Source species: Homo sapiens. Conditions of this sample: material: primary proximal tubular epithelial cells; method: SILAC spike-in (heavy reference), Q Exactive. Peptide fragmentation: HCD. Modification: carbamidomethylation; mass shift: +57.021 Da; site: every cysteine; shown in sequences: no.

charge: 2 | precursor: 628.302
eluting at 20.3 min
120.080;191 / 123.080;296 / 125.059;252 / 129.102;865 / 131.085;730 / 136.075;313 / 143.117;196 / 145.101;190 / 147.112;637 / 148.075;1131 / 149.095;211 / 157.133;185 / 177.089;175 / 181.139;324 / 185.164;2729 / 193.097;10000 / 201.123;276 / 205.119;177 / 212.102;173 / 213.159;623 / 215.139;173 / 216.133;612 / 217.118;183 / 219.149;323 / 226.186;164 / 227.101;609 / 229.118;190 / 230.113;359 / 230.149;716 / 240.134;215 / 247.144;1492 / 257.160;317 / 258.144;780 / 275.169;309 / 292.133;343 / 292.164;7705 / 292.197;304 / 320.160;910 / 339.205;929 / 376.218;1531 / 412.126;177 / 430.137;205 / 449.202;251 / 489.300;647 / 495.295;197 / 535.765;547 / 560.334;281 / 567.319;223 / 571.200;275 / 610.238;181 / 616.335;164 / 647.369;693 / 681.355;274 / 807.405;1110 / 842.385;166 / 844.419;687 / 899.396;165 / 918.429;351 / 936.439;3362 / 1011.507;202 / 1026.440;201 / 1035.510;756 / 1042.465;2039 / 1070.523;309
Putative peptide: [Carbamyl]-YLECSALTQK
Probability: 50%
Alternative assignments: [Carbamyl]-YIECSALTQK 50%
Fragment matches for the leading candidate:
y1-H2O	129.10
Y immonium	136.08
y1	147.11
y2-H2O	257.16
y2-NH3	258.14
y2	275.17
a2	292.16
b2	320.16
y3	376.22
b3	449.20
y4	489.30
y5	560.33
y6	647.37
y7	807.41
y8-H2O	918.43
y8	936.44